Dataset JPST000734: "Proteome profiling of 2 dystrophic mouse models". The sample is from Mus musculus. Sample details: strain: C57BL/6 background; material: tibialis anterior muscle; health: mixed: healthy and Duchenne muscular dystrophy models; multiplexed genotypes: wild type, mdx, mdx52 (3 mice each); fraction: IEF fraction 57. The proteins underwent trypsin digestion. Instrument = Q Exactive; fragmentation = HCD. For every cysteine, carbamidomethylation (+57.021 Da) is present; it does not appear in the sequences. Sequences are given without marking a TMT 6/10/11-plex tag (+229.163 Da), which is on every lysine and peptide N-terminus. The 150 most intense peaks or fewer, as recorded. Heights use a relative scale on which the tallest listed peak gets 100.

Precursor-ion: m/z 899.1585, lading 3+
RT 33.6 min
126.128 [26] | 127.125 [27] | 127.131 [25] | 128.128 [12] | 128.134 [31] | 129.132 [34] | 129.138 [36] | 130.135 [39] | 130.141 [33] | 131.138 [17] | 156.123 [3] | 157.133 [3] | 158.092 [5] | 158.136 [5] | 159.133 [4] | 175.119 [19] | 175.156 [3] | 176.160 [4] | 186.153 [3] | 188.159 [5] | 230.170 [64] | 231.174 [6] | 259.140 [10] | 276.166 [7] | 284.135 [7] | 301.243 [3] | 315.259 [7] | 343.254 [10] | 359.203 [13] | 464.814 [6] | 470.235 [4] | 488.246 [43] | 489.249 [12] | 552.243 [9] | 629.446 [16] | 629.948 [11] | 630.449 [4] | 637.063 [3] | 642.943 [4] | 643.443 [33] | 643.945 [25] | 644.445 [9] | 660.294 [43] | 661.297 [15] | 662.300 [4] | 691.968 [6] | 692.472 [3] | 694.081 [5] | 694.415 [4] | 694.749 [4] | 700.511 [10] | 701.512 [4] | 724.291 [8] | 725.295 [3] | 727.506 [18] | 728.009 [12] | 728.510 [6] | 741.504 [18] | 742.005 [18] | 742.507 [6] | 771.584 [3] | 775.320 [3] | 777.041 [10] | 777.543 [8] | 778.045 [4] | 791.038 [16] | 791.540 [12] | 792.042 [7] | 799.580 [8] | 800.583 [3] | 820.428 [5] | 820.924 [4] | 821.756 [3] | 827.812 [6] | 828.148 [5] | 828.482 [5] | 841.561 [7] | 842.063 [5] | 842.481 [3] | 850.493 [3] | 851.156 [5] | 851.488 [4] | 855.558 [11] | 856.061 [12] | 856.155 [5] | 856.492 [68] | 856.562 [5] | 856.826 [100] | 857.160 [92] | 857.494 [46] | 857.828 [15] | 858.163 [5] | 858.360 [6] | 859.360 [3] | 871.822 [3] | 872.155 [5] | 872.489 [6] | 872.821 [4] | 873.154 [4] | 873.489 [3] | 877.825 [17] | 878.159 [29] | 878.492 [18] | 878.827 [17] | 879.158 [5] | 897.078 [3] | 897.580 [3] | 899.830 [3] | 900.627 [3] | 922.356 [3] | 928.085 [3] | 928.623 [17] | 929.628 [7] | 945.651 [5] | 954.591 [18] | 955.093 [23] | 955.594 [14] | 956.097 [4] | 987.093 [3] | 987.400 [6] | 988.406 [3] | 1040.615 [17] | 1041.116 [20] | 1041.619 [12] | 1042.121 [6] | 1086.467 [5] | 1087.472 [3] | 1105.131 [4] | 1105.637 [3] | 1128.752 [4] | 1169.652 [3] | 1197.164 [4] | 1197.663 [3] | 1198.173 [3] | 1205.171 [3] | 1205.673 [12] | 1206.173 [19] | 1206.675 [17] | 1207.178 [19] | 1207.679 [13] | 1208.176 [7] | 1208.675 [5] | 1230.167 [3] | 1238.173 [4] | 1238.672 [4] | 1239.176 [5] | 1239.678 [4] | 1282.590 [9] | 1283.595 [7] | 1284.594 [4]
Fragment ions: intact tag (230.170); y(4)-CH4SO (488.246); y(6)-CH4SO (660.294); reporter (130.135); reporter (129.138); reporter (129.132); b(5)++ (643.443); reporter (130.141); reporter (128.134); precursor-CH4SO+++ M+1 (878.159); reporter (127.125); reporter (126.128); reporter (127.131); b(5)++ M+1 (643.945); y(1) (175.119); b(7)++ (741.504); precursor-CH4SO+++ M+2 (878.492); b(7)++ M+1 (742.005); precursor-CH4SO+++ M+3 (878.827); reporter (131.138); b(4) (928.623); precursor-CH4SO+++ (877.825); b(8)++ (791.038); y(6)-CH4SO M+1 (661.297); y(3)-CH4SO (359.203); y(4)-CH4SO M+1 (489.249); reporter (128.128); b(9)++ M+1 (856.061); b(8)++ M+1 (791.540); b(9)++ (855.558); y(2)-NH3 (259.140); b(2) (700.511); b(1) (343.254); b(5)++ M+2 (644.445); y(4) (552.243); b(3) (799.580); y(6) (724.291); b(4) M+1 (929.628); a(1) (315.259); b(8)++ M+2 (792.042); y(2) (276.166); intact tag M+1 (231.174); b(6)++ (691.968); b(7)++ M+2 (742.507); b(4)++ (464.814); b(9)++ M+2 (856.562); y(1)-NH3 (158.092); b(2) M+1 (701.512); y(6)-CH4SO M+2 (662.300); a(3) (771.584); b(6)++ M+1 (692.472); a(4) (900.627); y(6) M+1 (725.295); y(8)-CH4SO (922.356); y(7)-CH4SO (775.320); b(3) M+1 (800.583)
Best hit: IKVEKPVVEM[Oxidation]DGDEM[Oxidation]TR
Conf.: 99%
Modified residues: oxidation on M10 and oxidation on M15
Backbone bonds with an ion: 13 of 16
Protein match: Isocitrate dehydrogenase [NADP], mitochondrial (Idh2, P54071)
Position in protein: 44-60
Organism: Mus musculus
Measured neutral mass: 2694.454 Da